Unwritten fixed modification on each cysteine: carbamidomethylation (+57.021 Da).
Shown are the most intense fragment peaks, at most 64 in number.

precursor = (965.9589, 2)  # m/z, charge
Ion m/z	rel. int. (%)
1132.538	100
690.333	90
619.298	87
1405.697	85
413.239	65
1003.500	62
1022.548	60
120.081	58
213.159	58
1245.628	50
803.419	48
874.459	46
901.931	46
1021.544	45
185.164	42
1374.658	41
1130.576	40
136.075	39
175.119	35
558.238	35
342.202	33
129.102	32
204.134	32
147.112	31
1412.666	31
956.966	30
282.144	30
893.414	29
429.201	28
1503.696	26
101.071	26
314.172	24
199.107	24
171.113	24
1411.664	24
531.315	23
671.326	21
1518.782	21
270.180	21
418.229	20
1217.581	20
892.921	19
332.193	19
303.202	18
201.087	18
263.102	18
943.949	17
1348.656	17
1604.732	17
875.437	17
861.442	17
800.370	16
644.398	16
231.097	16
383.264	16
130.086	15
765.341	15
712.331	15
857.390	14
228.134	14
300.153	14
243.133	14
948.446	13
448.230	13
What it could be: {"GAPTTEEIEEALAGNLCR": "99%"}
Theoretical neutral mass: 1929.9102 Da | Intensity explained: 43% | Cleavages seen: 13 of 17 | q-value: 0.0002 | Protein match: xanthine dehydrogenase (AXG93_1040s1020, A0A176VEQ9)
Peak labels:
mz,ion
175.119,y1
448.230,y3
619.298,y5
690.333,y6
803.419,y7
874.459,y8
1003.500,y9
1132.538,y10
1245.628,y11
1374.658,y12
1503.696,y13
1604.732,y14
901.931,y16(2+)
892.921,y16-H2O(2+)
893.414,y16-NH3(2+)
101.071,a2
956.966,precursor-H2O(2+)
282.144,PTT-H2O internal
300.153,PTT internal
314.172,EAL internal
558.238,PTTEE internal
671.326,PTTEEI internal

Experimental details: Taxonomy: Marchantia polymorpha. Sample conditions: run type: fraction series; material: thallus with rhizoids; pooled conditions: Tak-1, Tak-2, Mpfer-1, Mpmri-1; extract: strong cation exchange fractionation; fraction: SCX fraction 5. The protein sample was treated with trypsin for digestion. These are HCD spectra acquired on Q Exactive Plus.